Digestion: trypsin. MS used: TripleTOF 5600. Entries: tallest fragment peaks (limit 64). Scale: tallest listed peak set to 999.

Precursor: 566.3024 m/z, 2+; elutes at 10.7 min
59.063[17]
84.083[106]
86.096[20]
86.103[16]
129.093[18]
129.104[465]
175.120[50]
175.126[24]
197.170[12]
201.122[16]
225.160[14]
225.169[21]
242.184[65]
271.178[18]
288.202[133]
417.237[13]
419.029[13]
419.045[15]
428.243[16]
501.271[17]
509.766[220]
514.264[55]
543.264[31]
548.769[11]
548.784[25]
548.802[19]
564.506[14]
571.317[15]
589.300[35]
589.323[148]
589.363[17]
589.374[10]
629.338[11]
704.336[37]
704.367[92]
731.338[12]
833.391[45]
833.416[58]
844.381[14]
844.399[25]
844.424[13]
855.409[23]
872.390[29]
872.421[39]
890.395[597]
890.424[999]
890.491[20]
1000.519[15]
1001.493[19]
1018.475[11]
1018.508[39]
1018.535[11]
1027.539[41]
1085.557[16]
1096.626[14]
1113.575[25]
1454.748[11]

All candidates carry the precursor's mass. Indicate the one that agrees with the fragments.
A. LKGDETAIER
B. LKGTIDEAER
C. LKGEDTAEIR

Option C: LKGEDTAEIR. Count the b and y ions that match: 7 for A, 6 for B and 11 for C.

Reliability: firm, 99%
Fragment matches:
- imm. L/I, 86.10
- y1, 175.12
- b2-NH3, 225.16
- b2, 242.18
- y2-NH3, 271.18
- y2, 288.20
- y3, 417.24
- b4, 428.24
- y9^2, 509.77
- b5, 543.26
- y5-H2O, 571.32
- y5, 589.32
- y6, 704.37
- y7, 833.39
- b8, 844.40
- y8-H2O, 872.42
- y8, 890.42
- y9-H2O, 1000.52
- y9-NH3, 1001.49
- y9, 1018.51